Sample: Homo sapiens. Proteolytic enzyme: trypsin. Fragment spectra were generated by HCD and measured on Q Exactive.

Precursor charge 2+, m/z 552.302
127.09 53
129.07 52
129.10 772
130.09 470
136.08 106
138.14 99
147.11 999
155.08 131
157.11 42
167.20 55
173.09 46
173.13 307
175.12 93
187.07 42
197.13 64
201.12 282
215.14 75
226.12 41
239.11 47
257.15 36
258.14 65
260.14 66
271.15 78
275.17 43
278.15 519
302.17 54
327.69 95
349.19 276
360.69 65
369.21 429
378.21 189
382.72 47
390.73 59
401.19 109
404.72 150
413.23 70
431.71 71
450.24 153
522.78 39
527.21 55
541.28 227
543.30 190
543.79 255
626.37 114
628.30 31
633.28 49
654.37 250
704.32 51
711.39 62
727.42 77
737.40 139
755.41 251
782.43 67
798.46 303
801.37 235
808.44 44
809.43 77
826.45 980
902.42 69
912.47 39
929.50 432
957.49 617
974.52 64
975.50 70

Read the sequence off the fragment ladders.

With m/z 552.302 and charge 2+, the precursor has a neutral mass of 1102.589 Da.

y series (read from the C-terminus; start 19.018, water plus a proton):
y1 147.11: +128.09 = K
y2 278.15: +131.04 = M
y3 349.19: +71.04 = A
y4 450.24: +101.05 = T
The whole peptide (MH+) lies 653.36 above the last y ion, matching a gap (residues unknown)

b series, read from the N-terminus, starting from a proton (1.007):
b? 413.23: +412.22 = a gap (residues unknown)
b? 541.28: +128.05 = Q
b? 654.37: +113.09 = L/I
b? 755.41: +101.04 = T
b? 826.45: +71.04 = A
b? 957.49: +131.04 = M
How far from the last b ion to MH+ minus water? 128.10 = K

From these steps alone: (412.22 Da)QLTAMK. L = Leu or Ile.

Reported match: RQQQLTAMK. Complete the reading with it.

The gap of 412.22 is RQQ, calculated 412.218.
The whole peptide comes to 1102.592 Da, against 1102.589 measured.

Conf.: 0.99
What each peak is: 147.11 y1, 278.15 y2, 349.19 y3, 450.24 y4, 413.23 b3, 541.28 b4, 271.15 b4(2+), 654.37 b5, 327.69 b5(2+), 755.41 b6, 378.21 b6(2+), 826.45 b7, 957.49 b8, 129.10 y1-18, 130.09 y1-17, 260.14 y2-18, 737.40 b6-18, 369.21 b6-18(2+), 808.44 b7-18, 809.43 b7-17, 404.72 b7-18(2+), 626.37 a5, 727.42 a6, 798.46 a7, 929.50 a8, 543.30 precursor-18(2+), 543.79 precursor-17(2+), 155.08 TA-18 internal, 173.09 TA internal, 197.13 LT-18 internal, 215.14 LT internal